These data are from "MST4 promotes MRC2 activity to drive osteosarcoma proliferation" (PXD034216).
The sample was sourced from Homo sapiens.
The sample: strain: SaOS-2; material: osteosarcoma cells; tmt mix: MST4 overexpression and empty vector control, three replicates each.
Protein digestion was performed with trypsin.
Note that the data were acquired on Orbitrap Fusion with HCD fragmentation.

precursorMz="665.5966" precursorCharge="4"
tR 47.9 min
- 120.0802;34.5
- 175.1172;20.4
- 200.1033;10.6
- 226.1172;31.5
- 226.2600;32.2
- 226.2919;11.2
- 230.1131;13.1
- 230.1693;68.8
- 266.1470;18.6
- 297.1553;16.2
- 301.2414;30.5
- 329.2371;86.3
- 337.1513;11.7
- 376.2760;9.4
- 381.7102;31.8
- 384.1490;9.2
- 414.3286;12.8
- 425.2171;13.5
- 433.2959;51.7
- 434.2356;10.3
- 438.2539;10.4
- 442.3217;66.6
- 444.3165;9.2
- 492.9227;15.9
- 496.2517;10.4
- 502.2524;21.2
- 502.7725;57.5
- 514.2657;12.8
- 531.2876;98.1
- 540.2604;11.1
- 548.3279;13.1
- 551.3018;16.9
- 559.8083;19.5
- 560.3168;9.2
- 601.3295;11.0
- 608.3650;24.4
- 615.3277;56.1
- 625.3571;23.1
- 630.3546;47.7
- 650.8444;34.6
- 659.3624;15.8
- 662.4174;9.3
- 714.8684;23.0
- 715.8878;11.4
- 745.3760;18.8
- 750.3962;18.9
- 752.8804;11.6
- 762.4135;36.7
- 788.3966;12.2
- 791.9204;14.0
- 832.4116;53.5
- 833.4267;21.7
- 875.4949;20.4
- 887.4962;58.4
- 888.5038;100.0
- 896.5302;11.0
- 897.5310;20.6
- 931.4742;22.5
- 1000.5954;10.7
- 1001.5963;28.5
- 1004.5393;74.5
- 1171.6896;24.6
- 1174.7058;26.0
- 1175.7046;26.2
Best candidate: [TMT6plex]-FTFHLEPQAQATQVSDVPATSR, very strong
Modifications: a TMT 6/10/11-plex tag on the N-terminus
Molecular formula: C115[13C]4H184N31[15N]O37
Mass error: -1.2 ppm
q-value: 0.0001
Protein match: Coiled-coil domain-containing protein 22 (CCDC22, O60826)
Position in protein: 299-320
Protein's organism: Homo sapiens
Measured neutral mass: 2658.357 Da
Residues the ladder does not order: F1-F3, T12-Q13, A19-S21
Assignments: {"175.1172": "y1", "434.2356": "y4", "531.2876": "y5", "266.1470": "y5++", "630.3546": "y6", "745.3760": "y7", "832.4116": "y8", "931.4742": "y9", "625.3571": "b3", "762.4135": "b4", "381.7102": "b4++", "875.4949": "b5", "438.2539": "b5++", "1004.5393": "b6", "502.7725": "b6++", "551.3018": "b7++", "615.3277": "b8++", "650.8444": "b9++", "714.8684": "b10++", "750.3962": "b11++", "514.2657": "y5-NH3", "791.9204": "b12-H2O++", "200.1033": "int(QA)", "226.1172": "int(PQ)", "230.1131": "int(TQ)", "297.1553": "int(PQA)", "496.2517": "int(PQAQA)", "120.0802": "imm F", "230.1693": "whole tag"}